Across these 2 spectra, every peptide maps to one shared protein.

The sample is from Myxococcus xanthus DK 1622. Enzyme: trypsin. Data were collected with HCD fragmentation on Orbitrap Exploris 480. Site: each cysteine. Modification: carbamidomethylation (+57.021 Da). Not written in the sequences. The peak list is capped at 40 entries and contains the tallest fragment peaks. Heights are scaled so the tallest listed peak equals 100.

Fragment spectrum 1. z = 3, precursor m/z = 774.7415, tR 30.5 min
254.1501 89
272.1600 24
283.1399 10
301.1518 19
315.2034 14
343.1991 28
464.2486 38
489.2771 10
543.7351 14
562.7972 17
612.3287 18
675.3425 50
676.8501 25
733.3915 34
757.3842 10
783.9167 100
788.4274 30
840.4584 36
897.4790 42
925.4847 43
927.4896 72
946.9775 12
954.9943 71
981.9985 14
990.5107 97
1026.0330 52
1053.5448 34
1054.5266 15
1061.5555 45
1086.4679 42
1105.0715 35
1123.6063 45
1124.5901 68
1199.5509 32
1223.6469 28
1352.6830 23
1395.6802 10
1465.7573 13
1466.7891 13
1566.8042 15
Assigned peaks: y14++ (783.9167), y18++ (990.5107), b3-H2O (254.1501), y17++ (954.9943), y10 (1124.5901), y19++ (1026.0330), y6 (675.3425), y20++ (1061.5555), y8 (925.4847), y16++ (897.4790), y15++ (840.4584), y21++ (1105.0715), y9 (1053.5448), y13++ (733.3915), y7 (788.4274), y11 (1223.6469), b4 (343.1991), y12++ (676.8501), b3 (272.1600), y12 (1352.6830), y5-NH3++ (301.1518), y11++ (612.3287), y10++ (562.7972), y18-NH3++ (981.9985), a4 (315.2034), y4 (489.2771)
Interpretation: LSAAADNLTLEVAQHLGENTVR
Posterior probability: 0.99
Alternatives: none close

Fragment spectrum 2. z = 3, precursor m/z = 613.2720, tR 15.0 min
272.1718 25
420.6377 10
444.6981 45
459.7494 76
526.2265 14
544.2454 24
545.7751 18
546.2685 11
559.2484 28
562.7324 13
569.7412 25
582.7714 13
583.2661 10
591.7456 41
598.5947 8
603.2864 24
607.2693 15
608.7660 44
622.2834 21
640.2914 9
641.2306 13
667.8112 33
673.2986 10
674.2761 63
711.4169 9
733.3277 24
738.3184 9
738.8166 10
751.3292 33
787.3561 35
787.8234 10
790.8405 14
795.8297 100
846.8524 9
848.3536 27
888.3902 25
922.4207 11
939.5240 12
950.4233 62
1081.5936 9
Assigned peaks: b13++ (795.8297), b6 (674.2761), b8 (950.4233), y7++ (444.6981), b10++ (608.7660), b7 (787.3561), y6 (751.3292), b5 (559.2484), y7 (888.3902), b9++ (544.2454), y6-H2O (733.3277), y5 (622.2834), parent-H2O+++ (607.2693), y8++ (526.2265), y9++ (582.7714), b12++ 13C (738.8166), b12++ (738.3184), y10++ (640.2914)
Interpretation: TREGN[Deamidated]DLYHEMQDTK
Posterior probability: 0.95
Alternatives: none close

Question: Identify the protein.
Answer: ATP synthase subunit beta (atpD, Q1CX36).

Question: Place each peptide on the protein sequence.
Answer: LSAAADNLTLEVAQHLGENTVR (42-63), TREGNDLYHEMQDTK (194-208).

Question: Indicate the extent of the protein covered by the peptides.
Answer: The peptides include 37 of the 481 residues of the protein (8%).